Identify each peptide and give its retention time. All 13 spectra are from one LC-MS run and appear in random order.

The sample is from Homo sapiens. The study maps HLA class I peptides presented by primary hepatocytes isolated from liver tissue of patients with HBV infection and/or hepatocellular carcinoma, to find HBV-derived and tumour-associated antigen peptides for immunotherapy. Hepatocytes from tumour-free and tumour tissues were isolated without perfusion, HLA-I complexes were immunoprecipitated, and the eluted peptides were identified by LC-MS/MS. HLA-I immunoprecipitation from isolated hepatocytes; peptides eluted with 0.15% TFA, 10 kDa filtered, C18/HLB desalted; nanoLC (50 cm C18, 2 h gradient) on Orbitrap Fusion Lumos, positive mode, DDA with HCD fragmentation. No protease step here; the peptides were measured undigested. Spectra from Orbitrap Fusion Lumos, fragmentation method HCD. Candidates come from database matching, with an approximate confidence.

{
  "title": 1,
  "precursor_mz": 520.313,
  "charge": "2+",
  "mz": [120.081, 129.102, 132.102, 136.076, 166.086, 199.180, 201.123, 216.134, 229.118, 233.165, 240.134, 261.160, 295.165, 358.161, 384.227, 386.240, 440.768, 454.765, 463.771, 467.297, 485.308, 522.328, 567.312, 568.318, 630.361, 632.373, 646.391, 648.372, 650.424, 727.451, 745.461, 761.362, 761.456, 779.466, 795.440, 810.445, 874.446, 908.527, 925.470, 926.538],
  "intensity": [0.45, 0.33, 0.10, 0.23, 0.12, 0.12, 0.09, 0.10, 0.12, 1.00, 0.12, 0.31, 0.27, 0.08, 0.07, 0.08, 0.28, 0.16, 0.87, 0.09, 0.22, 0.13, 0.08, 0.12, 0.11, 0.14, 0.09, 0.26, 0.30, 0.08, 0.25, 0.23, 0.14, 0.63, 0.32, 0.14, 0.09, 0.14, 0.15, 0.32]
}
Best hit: LFEKKVYL
Estimated confidence: 99%
Fragment assignments: [(233.165, "a2"), (463.771, "y7++"), (779.466, "y6"), (120.081, "immonium F"), (926.538, "y7"), (261.160, "b2"), (650.424, "y5"), (295.165, "y2"), (745.461, "b6"), (136.076, "immonium Y"), (485.308, "internal EKKV"), (454.765, "b7++"), (908.527, "b7"), (761.456, "y6-H2O"), (522.328, "y4"), (132.102, "y1"), (646.391, "b5"), (386.240, "internal EKK"), (727.451, "b6-H2O")]
Elution time: 62.7 minutes

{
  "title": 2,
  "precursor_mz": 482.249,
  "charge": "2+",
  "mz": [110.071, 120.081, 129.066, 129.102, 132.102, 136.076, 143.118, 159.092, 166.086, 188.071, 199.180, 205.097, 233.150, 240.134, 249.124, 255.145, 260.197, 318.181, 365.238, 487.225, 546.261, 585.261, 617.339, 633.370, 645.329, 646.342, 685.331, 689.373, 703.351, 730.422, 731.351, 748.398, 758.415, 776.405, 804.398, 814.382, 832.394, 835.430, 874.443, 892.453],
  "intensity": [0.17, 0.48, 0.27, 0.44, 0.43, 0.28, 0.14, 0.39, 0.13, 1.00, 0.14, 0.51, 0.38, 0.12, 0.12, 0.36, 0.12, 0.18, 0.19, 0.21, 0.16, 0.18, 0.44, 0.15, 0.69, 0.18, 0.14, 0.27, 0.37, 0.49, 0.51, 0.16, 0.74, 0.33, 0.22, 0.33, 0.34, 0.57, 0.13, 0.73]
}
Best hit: AGSDRPFTL
Estimated confidence: 99%
Fragment assignments: [(892.453, "y8"), (835.430, "y7"), (731.351, "b7"), (120.081, "immonium F"), (132.102, "y1"), (233.150, "y2"), (703.351, "a7"), (832.394, "b8"), (814.382, "b8-H2O"), (129.066, "b2"), (804.398, "a8"), (487.225, "b5"), (748.398, "y6"), (633.370, "y5"), (874.443, "y8-H2O")]
Elution time: 61.4 minutes

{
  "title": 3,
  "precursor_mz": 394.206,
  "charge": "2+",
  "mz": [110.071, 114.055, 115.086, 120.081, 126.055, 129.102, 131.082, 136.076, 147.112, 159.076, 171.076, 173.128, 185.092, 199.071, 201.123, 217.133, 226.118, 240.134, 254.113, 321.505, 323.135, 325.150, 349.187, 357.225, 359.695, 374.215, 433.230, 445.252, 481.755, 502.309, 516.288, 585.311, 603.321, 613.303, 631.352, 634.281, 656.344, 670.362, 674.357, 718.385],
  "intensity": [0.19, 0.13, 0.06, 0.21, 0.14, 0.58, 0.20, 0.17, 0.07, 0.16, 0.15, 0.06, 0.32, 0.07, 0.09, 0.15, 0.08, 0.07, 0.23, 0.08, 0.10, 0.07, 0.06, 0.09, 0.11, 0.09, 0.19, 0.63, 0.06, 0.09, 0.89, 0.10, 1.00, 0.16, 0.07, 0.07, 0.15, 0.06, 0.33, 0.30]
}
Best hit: (ac)-AASAARGAA
Estimated confidence: 99%
Fragment assignments: [(603.321, "y7"), (516.288, "y6"), (445.252, "y5"), (674.357, "y8"), (185.092, "b2"), (254.113, "b3-H2O"), (131.082, "internal AS-CO"), (159.076, "internal AS"), (656.344, "y8-H2O"), (114.055, "b1"), (585.311, "y7-H2O"), (374.215, "y4"), (325.150, "b4-H2O")]
Elution time: 33.0 minutes

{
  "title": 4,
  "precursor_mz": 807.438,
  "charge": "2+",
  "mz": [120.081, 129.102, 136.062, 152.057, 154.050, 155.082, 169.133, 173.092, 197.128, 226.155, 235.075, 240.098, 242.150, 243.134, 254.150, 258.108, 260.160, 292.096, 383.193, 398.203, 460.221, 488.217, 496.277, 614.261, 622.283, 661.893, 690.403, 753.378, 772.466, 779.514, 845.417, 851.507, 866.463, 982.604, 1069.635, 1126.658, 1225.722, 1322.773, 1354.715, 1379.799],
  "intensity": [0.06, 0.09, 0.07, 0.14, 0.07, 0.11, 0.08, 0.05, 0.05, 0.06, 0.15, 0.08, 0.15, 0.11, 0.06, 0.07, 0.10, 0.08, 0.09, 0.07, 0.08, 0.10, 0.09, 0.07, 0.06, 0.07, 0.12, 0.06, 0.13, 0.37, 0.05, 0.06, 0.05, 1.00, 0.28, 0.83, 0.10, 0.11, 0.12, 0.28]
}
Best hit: SM(ox)GPVGSPLSRIGVQL
Estimated confidence: 99%
Fragment assignments: [(982.604, "y9"), (1126.658, "y11"), (1379.799, "y14"), (1069.635, "y10"), (235.075, "b2"), (242.150, "y2-H2O"), (772.466, "y7"), (1354.715, "b14"), (690.403, "y14++"), (155.082, "internal GP"), (1322.773, "y13"), (243.134, "y2-NH3"), (1225.722, "y12"), (260.160, "y2"), (488.217, "b5"), (292.096, "b3"), (460.221, "a5"), (169.133, "internal PV-CO"), (661.893, "y13++"), (614.261, "b7-H2O"), (254.150, "internal GPV"), (197.128, "internal PV")]
Elution time: 81.0 minutes

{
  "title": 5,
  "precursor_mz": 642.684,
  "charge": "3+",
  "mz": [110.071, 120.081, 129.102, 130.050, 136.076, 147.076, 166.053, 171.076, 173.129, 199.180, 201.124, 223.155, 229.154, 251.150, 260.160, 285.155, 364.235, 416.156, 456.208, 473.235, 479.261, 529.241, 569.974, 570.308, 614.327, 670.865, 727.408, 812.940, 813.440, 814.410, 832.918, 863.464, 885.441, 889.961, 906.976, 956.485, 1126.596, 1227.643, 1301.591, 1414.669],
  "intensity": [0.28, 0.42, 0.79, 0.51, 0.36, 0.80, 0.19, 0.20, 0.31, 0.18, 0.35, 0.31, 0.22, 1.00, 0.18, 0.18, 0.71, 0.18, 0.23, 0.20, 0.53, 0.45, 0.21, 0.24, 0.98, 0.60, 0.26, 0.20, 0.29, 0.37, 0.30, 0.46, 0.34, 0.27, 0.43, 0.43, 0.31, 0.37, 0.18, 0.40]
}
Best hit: ISTGNLITGLAAGAKTYKM(ox)
Estimated confidence: 99%
Fragment assignments: [(614.327, "y12++"), (670.865, "y13++"), (863.464, "y17++"), (956.485, "y9"), (906.976, "y18++"), (1227.643, "y12"), (814.410, "y7"), (136.076, "immonium Y"), (201.124, "b2"), (885.441, "y8"), (173.129, "a2"), (1126.596, "y11"), (813.440, "y16++ M+1"), (727.408, "y14++"), (456.208, "b5-NH3"), (473.235, "b5"), (812.940, "y16++"), (166.053, "y1"), (285.155, "internal GNL")]
Elution time: 70.4 minutes

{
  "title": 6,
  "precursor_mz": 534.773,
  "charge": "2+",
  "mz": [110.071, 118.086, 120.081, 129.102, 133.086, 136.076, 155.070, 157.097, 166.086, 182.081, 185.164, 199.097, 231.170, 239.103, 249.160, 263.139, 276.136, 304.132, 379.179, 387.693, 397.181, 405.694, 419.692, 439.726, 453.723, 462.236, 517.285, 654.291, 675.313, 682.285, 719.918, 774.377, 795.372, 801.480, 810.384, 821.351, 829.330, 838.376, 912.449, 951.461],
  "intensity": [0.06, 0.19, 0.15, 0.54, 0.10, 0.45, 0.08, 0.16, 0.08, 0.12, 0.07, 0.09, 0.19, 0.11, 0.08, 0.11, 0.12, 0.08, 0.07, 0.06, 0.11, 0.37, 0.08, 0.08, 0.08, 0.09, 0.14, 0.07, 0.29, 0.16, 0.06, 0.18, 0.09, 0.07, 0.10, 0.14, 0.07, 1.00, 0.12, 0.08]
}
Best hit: GVM(ox)KENYLV
Estimated confidence: 99%
Fragment assignments: [(838.376, "b7"), (129.102, "a2"), (136.076, "immonium Y"), (675.313, "b6"), (118.086, "y1"), (231.170, "y2"), (774.377, "b7-CH4SO"), (157.097, "b2"), (821.351, "b7-NH3"), (912.449, "y7"), (276.136, "a3"), (810.384, "a7"), (304.132, "b3"), (419.692, "b7++"), (951.461, "b8")]
Elution time: 51.9 minutes

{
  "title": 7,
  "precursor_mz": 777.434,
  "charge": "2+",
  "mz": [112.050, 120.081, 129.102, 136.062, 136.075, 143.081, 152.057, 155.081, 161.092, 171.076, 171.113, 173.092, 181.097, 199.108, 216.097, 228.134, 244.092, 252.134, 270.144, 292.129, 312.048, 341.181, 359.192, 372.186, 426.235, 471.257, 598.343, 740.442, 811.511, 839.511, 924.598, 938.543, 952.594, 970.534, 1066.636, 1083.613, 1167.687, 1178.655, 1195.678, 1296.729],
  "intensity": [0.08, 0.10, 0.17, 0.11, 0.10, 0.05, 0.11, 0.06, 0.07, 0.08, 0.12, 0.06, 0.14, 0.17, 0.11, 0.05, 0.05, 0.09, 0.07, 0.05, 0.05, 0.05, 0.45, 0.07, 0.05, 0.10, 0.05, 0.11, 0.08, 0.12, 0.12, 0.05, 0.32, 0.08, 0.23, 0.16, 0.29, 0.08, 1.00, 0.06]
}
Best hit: SGLNVLRVINEPTAA
Estimated confidence: 99%
Fragment assignments: [(1195.678, "b11"), (359.192, "y4"), (952.594, "b9"), (1167.687, "a11"), (1066.636, "b10"), (199.108, "internal PT"), (1083.613, "y10"), (181.097, "internal PT-H2O"), (924.598, "a9"), (839.511, "b8"), (171.113, "internal GL"), (740.442, "b7"), (216.097, "internal NE-CO"), (471.257, "b5"), (252.134, "internal PTA-H2O"), (970.534, "y9"), (1178.655, "b11-NH3"), (811.511, "a8"), (270.144, "internal PTA"), (372.186, "b4"), (161.092, "y2"), (173.092, "internal TA"), (155.081, "internal TA-H2O"), (1296.729, "y12"), (341.181, "y4-H2O"), (228.134, "internal LN"), (244.092, "internal NE"), (598.343, "b11++"), (143.081, "y2-H2O")]
Elution time: 76.9 minutes

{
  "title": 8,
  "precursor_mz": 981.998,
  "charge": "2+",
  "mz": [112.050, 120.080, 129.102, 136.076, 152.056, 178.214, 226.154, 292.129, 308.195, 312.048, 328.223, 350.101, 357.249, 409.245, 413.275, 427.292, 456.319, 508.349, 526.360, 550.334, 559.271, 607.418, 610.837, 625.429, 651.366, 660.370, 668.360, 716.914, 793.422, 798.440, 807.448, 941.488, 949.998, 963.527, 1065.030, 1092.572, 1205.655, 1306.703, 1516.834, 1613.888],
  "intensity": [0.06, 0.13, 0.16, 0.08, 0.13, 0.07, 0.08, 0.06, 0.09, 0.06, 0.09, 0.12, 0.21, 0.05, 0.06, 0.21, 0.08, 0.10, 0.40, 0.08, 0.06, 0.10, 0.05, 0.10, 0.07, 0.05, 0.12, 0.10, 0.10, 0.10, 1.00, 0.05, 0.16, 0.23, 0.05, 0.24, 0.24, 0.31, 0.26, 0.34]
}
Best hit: SDM(ox)PPLTLEGIQDRVLY
Estimated confidence: 99%
Fragment assignments: [(807.448, "y14++"), (1613.888, "y14"), (1306.703, "y11"), (1516.834, "y13"), (1092.572, "y9"), (1205.655, "y10"), (963.527, "y8"), (949.998, "precursor-CH4SO++"), (350.101, "b3"), (793.422, "y6"), (798.440, "y14-H2O++"), (308.195, "internal PPL"), (328.223, "internal LTL"), (136.076, "immonium Y"), (550.334, "y4"), (409.245, "internal PPLT")]
Elution time: 86.1 minutes

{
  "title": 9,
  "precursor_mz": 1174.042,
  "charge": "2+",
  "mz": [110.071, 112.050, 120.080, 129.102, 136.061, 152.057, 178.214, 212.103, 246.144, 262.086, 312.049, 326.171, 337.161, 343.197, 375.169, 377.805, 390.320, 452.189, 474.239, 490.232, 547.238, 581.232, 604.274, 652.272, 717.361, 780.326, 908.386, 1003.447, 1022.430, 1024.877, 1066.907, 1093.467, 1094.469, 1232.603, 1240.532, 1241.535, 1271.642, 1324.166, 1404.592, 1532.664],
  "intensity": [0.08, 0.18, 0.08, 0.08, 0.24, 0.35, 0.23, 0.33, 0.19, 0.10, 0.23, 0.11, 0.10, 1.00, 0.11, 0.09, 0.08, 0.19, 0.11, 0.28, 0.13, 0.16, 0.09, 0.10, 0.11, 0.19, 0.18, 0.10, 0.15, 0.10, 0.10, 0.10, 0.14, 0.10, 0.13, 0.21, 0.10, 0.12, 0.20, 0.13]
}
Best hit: AQHDEAQQNAFYQVLNM(ox)PNL
Estimated confidence: 99%
Fragment assignments: [(343.197, "y3"), (212.103, "internal PN"), (490.232, "y4"), (246.144, "y2"), (452.189, "b4"), (780.326, "b7"), (908.386, "b8"), (581.232, "b5"), (1022.430, "b9"), (1094.469, "b10 M+1"), (547.238, "b10++"), (1240.532, "b11"), (474.239, "internal VLNM(ox)"), (717.361, "y6"), (375.169, "internal LNM(ox)"), (326.171, "y3-NH3"), (1093.467, "b10"), (652.272, "b6"), (262.086, "internal NM(ox)"), (337.161, "b3"), (604.274, "y5"), (120.080, "immonium F"), (110.071, "immonium H")]
Elution time: 80.9 minutes

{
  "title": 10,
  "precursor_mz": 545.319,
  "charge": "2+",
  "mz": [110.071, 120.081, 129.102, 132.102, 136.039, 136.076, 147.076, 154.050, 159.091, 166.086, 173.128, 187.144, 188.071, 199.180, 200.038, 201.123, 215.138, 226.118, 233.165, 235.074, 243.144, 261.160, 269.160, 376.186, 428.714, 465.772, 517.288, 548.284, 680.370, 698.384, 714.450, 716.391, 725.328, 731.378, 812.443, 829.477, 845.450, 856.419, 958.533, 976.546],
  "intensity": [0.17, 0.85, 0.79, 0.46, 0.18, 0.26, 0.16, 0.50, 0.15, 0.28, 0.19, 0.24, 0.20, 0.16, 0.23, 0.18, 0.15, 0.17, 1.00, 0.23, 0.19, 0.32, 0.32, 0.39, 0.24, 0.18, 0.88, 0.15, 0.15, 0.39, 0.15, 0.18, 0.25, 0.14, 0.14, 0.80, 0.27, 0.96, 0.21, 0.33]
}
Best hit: IFDLQNKVL
Estimated confidence: 99%
Fragment assignments: [(233.165, "a2"), (120.081, "immonium F"), (829.477, "y7"), (132.102, "y1"), (376.186, "b3"), (976.546, "y8"), (261.160, "b2"), (958.533, "b8"), (714.450, "y6"), (731.378, "b6"), (812.443, "y7-NH3")]
Elution time: 75.4 minutes

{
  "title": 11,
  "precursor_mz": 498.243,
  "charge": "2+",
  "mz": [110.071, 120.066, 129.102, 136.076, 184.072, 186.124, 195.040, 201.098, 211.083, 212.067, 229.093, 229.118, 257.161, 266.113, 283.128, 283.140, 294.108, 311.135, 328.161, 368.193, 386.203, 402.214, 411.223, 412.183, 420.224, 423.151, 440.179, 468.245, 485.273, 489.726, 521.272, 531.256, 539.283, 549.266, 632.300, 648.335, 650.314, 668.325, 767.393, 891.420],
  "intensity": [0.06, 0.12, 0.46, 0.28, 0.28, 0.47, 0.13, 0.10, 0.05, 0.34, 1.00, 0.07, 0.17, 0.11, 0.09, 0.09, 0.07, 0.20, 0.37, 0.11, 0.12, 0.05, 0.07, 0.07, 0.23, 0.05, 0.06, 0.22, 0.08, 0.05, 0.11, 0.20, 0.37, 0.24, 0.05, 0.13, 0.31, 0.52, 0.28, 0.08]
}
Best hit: NNVEAGKYT
Estimated confidence: 99%
Fragment assignments: [(229.093, "b2"), (668.325, "y6"), (186.124, "internal GK"), (328.161, "b3"), (539.283, "y5"), (212.067, "b2-NH3"), (650.314, "y6-H2O"), (136.076, "immonium Y"), (767.393, "y7"), (420.224, "internal AGKY"), (468.245, "y4"), (311.135, "b3-NH3"), (257.161, "internal AGK"), (120.066, "y1"), (386.203, "internal EAGK"), (521.272, "y5-H2O"), (201.098, "a2"), (283.128, "y2"), (411.223, "y3"), (229.118, "internal VE"), (440.179, "b4-NH3"), (211.083, "b2-H2O"), (489.726, "precursor-NH3++")]
Elution time: 31.8 minutes

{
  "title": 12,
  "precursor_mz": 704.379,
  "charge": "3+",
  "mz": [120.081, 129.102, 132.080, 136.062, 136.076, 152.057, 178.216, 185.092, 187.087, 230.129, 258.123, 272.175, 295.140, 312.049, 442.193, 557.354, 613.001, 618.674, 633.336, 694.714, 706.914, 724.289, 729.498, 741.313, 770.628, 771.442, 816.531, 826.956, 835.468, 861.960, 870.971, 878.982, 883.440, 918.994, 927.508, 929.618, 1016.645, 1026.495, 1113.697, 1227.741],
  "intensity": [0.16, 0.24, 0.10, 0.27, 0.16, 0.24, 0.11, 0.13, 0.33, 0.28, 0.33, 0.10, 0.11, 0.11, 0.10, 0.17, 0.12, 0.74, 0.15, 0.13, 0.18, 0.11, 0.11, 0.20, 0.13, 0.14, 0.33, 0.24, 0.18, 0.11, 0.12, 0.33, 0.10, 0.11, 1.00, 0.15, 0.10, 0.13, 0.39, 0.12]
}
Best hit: AWPSQEGQNPSLSSIRKLI
Estimated confidence: 99%
Fragment assignments: [(927.508, "y17++"), (618.674, "y17+++"), (1113.697, "y10"), (878.982, "y16++"), (258.123, "b2"), (816.531, "y7"), (230.129, "a2"), (826.956, "y15-NH3++"), (706.914, "y13++"), (835.468, "y15++"), (557.354, "y10++"), (929.618, "y8"), (771.442, "y14++"), (185.092, "internal PS"), (1227.741, "y11"), (918.994, "y17-NH3++"), (729.498, "y6"), (1016.645, "y9"), (442.193, "internal PSQE")]
Elution time: 78.5 minutes

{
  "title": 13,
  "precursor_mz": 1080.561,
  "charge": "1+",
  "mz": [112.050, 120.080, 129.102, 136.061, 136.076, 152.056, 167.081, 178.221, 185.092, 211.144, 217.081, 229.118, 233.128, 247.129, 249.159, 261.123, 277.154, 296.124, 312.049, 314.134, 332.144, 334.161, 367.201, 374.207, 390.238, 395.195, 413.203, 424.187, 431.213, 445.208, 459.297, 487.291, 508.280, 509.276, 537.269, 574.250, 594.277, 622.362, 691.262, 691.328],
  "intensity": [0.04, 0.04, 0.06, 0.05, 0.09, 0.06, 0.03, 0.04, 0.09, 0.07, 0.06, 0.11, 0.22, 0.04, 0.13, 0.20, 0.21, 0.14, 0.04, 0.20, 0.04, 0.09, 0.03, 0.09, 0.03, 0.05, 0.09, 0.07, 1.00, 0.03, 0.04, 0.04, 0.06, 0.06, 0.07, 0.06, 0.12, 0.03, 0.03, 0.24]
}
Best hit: YLLPYPSEV
Estimated confidence: 99%
Fragment assignments: [(431.213, "y4"), (691.328, "y6"), (233.128, "internal PY-CO"), (277.154, "b2"), (314.134, "internal PSE"), (261.123, "internal PY"), (296.124, "internal PSE-H2O"), (249.159, "a2"), (594.277, "y5"), (229.118, "y2-H2O"), (185.092, "internal PS"), (334.161, "y3"), (136.076, "immonium Y"), (374.207, "internal LPY"), (413.203, "y4-H2O"), (211.144, "internal LP"), (574.250, "internal PYPSE"), (217.081, "internal SE"), (247.129, "y2"), (487.291, "b4"), (459.297, "a4"), (445.208, "internal PYPS"), (390.238, "b3"), (167.081, "internal PS-H2O")]
Elution time: 87.1 minutes